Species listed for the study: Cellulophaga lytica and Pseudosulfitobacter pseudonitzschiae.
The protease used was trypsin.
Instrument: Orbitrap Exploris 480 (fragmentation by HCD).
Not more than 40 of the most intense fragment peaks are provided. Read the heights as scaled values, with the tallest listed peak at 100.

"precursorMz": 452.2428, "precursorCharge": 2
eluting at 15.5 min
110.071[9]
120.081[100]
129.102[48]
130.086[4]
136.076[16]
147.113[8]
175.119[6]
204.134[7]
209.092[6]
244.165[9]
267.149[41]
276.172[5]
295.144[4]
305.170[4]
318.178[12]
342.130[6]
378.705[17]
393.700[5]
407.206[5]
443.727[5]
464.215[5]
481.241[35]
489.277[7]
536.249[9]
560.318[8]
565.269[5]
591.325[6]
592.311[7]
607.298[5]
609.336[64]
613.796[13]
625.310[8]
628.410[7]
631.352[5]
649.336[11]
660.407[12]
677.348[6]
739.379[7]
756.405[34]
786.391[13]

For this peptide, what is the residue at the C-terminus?
K, that is, lysine.

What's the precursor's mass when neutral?
With 1.00728 as the proton mass, (m/z − 1.00728) × 2 = 902.471 Da.

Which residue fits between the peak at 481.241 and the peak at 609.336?
A gap of 128.095 fits lysine (K), residue mass 128.095.

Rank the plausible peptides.
#1 FFKYNGK (99%)

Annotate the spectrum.
120.081 = immonium F; 129.102 = y1-H2O; 130.086 = y1-NH3; 136.076 = immonium Y; 147.113 = y1; 204.134 = y2; 267.149 = a2; 276.172 = int FK; 295.144 = b2; 305.170 = y5 2+; 318.178 = y3; 378.705 = y6 2+; 443.727 = precursor-NH3 2+; 464.215 = y4-NH3; 481.241 = y4; 592.311 = y5-NH3; 609.336 = y5; 739.379 = y6-NH3; 756.405 = y6
Likely interfering peptide: RFYASPAAGSAVR [z=3] - 175.119 = y1; 489.277 = y5; 560.318 = y6; 625.310 = b5; 631.352 = y7